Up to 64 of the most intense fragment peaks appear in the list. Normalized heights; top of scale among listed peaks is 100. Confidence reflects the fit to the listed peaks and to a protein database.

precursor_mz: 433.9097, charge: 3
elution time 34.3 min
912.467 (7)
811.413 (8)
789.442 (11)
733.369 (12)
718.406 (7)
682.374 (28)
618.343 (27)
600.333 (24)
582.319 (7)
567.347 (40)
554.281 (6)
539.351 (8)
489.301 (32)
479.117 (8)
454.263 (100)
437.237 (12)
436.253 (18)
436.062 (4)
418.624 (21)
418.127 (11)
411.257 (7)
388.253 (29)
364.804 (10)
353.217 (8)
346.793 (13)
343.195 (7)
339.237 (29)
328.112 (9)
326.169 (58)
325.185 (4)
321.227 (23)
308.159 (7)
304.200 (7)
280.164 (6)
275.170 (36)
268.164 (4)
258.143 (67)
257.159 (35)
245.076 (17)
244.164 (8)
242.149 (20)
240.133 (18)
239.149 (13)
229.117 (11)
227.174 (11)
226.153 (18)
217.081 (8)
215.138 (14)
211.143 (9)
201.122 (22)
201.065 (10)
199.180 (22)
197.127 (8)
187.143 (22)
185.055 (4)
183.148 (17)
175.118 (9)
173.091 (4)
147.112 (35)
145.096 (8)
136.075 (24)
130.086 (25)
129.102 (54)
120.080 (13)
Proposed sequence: KPIDIDETIQK
Match probability: 99%
Modified residues: none; Chemical formula: C57H98N14O20; Calculated mass: 1298.7082 Da; Error: -0.7 ppm; Matched intensity: 76%; Backbone bonds with an ion: 9 of 10; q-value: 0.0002; Protein: Serine/threonine-protein phosphatase PP-Z1 (PPZ1, P26570); Protein positions: 359-369; Organism: Saccharomyces cerevisiae; Observed mass: 1298.707 Da; Stretches of unproven order: K1-P2
Peak assignments: 454.263 [b4] | 258.143 [y2-NH3] | 326.169 [int. PID] | 129.102 [y1-H2O] | 567.347 [b5] | 275.170 [y2] | 147.112 [y1] | 257.159 [y2-H2O] | 489.301 [y4] | 339.237 [b3] | 388.253 [y3] | 682.374 [b6] | 618.343 [y5] | 130.086 [y1-NH3] | 600.333 [y5-H2O] | 321.227 [b3-H2O] | 187.143 [int. TI-CO] | 201.122 [int. ID-CO] | 242.149 [int. IQ] | 226.153 [b2] | 436.253 [b4-H2O] | 183.148 [int. PI-CO] | 245.076 [int. DE] | 215.138 [int. TI] | 733.369 [y6] | 437.237 [b4-NH3] | 229.117 [int. ID] | 211.143 [int. PI] | 217.081 [int. DE-CO] | 539.351 [a5] | 811.413 [b7] | 197.127 [int. TI-H2O] | 343.195 [int. TIQ] | 912.467 [b8] | 554.281 [int. PIDID] | 325.185 [int. TIQ-H2O]

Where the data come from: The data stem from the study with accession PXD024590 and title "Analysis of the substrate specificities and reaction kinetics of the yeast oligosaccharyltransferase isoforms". Taxon: Saccharomyces cerevisiae. Immunopurified OST complexes (Ost4-1D4 tag) digested by FASP with trypsin; for site occupancy, peptides deglycosylated with EndoH; C18 ZipTip desalting; nanoLC C18 on Q Exactive, HCD data-dependent MS/MS (400–2000 m/z for occupancy, 800–2000 m/z for glycoprofiling). Experimental condition: strain: BY4742 derivative; material: purified oligosaccharyltransferase complex; genotype: OST3 complex only (ost6 deletion, OST3 overexpression, OST4-1D4 tag); extract: tryptic peptides, EndoH deglycosylated. Protein digestion was performed with trypsin. MS instrument: Q Exactive | fragmentation: HCD.